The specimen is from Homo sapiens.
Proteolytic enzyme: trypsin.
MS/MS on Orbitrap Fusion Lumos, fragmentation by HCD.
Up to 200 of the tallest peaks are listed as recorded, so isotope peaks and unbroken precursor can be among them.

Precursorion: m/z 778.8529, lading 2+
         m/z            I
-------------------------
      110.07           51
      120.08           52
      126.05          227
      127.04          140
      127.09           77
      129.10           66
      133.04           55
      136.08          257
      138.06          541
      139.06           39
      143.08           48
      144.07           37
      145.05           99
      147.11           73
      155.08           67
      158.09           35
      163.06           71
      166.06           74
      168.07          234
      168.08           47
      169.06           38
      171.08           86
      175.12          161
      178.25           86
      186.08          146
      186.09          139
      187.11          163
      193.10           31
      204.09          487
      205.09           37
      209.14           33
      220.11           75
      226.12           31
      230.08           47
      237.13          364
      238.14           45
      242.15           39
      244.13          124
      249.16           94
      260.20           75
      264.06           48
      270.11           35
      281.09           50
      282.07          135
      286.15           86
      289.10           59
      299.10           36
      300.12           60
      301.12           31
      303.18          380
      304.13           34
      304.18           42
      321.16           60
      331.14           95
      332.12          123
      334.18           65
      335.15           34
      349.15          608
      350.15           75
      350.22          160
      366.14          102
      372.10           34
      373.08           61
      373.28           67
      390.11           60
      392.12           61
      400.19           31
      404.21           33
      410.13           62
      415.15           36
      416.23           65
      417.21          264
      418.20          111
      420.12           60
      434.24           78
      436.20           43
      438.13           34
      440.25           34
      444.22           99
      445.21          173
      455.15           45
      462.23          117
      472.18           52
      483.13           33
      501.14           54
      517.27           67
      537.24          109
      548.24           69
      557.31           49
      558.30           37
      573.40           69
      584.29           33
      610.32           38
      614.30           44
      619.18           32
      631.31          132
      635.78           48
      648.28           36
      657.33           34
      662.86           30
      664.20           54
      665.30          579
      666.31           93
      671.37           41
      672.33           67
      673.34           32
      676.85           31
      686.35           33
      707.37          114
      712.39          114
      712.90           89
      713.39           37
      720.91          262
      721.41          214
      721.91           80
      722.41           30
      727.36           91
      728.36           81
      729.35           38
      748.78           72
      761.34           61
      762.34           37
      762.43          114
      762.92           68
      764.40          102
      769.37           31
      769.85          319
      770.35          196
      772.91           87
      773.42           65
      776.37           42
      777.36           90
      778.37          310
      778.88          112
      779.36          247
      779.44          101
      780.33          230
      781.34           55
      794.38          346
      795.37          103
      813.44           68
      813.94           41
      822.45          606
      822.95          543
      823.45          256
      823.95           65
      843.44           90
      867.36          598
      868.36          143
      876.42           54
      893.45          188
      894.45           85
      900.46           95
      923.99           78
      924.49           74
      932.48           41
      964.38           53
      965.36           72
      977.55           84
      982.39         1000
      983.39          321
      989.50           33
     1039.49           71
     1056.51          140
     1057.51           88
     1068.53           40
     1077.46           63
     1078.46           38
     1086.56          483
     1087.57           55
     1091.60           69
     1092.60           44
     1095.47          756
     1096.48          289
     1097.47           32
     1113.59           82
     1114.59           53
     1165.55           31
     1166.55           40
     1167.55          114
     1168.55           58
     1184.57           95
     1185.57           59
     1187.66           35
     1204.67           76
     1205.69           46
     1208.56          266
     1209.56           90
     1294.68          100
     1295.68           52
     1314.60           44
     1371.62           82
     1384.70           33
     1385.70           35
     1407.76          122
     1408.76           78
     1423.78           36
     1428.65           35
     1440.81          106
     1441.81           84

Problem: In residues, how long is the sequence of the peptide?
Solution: Peptide length = 13 residues.

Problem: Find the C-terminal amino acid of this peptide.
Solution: Arginine, i.e. R.

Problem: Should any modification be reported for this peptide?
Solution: Yes, as follows: deamidation on N6 and carbamidomethylation on C12.

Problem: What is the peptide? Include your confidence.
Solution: QGYILN(deam)SDQTTC(cam)R
Match confidence: 0.99

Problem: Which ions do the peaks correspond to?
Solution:
y8: 982.39
y9: 1095.47
b3: 349.15
y7: 867.36
y5: 665.30
y8 isotope: 983.39
p-H2O++: 769.85
y9 isotope: 1096.48
y10: 1208.56
Y immonium: 136.08
p-H2O++ isotope: 770.35
b4-NH3: 445.21
y1: 175.12
y7 isotope: 868.36
b2: 186.09
b3-NH3: 332.12
b4: 462.23
y4: 537.24
b4-H2O: 444.22
b3-H2O: 331.14
y5 isotope: 666.31
y10 isotope: 1209.56
y11: 1371.62
a4: 434.24
b3 isotope: 350.15
y8-NH3: 965.36
y9++: 548.24
b6-H2O: 672.33
int. GYI: 334.18
y9-H2O: 1077.46
a3: 321.16
C(cam) immonium: 133.04
y8-H2O: 964.38
b5-H2O: 557.31
b2-H2O: 168.08
y3: 436.20
b2-NH3: 169.06
y9-H2O isotope: 1078.46
y5-NH3: 648.28
y12: 1428.65
a2: 158.09
y2: 335.15
y9 2nd isotope: 1097.47
b6-H2O isotope: 673.34

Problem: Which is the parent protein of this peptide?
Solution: Matrilin-2 (MATN2, O00339), residues 266 to 278.

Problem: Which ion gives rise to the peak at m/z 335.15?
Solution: Ion y2 is the peak at m/z 335.15: the last 2 residues (CR), charge 1+.

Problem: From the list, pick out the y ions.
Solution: y1, y2, y3, y4, y5, y7, y8, y9, y10, y11 and y12.

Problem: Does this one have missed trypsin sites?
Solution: None.